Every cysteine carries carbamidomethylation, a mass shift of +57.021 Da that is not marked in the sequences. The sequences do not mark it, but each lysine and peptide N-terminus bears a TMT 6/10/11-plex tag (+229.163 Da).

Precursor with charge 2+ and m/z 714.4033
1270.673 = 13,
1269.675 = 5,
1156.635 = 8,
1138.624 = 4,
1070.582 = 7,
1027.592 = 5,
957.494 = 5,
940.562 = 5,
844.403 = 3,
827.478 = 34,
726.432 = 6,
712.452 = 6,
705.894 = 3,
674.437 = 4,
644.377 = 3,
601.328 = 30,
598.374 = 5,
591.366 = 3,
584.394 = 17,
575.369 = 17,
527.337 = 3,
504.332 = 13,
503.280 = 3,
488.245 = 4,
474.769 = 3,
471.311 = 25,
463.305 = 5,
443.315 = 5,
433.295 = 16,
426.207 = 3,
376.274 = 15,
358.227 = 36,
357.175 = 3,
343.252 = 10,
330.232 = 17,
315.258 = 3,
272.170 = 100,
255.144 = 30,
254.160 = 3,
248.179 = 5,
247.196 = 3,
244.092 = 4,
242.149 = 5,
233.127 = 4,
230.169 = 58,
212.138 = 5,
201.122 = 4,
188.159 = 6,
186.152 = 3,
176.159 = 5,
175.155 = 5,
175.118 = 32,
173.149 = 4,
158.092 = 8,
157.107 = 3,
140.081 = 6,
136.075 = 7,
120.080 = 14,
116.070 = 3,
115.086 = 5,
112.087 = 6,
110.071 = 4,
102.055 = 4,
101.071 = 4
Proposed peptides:
1. QLLQDISEPR: secure, 99%
Modifications: only the fixed ones; Formula: C59[13C]4H107N16[15N]O20; Calculated mass: 1426.7983 Da; Mass error: -4.4 ppm; Share of listed intensity explained: 69%; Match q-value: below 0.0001; Protein: E3 ubiquitin-protein ligase RNF213 (Rnf213, E9Q555); Species: Mus musculus
Fragment matches: 101.071 Q immonium; 102.055 E immonium; 112.087 R-NH3 immonium; 157.107 y1-H2O; 158.092 y1-NH3; 175.118 y1; 201.122 int(IS); 230.169 tag ion; 242.149 int(LQ); 244.092 int(QD); 254.160 y2-H2O; 255.144 y2-NH3; 272.170 y2; 330.232 a1; 357.175 int(LQD); 358.227 b1; 443.315 a2; 471.311 b2; 488.245 y4; 584.394 b3; 601.328 y5; 705.894 parent-NH3^2; 712.452 b4; 827.478 b5; 940.562 b6; 957.494 y8; 1027.592 b7; 1070.582 y9; 1138.624 b8-H2O; 1156.635 b8

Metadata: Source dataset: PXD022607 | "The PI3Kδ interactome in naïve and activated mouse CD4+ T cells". Derived from Mus musculus. Recorded for this sample: material: CD4+ T cell blasts; extract: streptavidin affinity purification; mixed: p110δ-AviTag vs control pull-down, unstimulated vs TCR-stimulated. The proteins were cleaved with trypsin. Peptides were fragmented with HCD and the spectra were recorded on Q Exactive Plus.